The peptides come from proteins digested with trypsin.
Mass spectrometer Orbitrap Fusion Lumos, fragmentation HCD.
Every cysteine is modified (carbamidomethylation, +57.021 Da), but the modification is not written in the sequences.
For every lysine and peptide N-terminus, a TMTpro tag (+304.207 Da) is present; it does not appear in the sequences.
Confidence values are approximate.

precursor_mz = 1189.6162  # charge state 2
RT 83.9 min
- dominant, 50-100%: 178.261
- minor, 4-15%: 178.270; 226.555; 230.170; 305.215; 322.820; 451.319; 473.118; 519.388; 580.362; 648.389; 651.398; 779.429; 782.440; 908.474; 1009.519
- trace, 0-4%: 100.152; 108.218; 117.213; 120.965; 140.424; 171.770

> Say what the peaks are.
ion	m/z
cleaved tag	305.215
y1	451.319
y2	580.362
b3	648.389
y3	651.398
b4	779.429
y4	782.440
b5	908.474
b6	1009.519

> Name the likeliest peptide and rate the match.
LTEMETMQSQLMAEK, 0.99

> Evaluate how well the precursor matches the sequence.
-0.4 ppm, based on a calculated m/z of 1189.6167.

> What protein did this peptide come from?
Myosin-9 (Myh9, Q8VDD5), residues 868 to 882.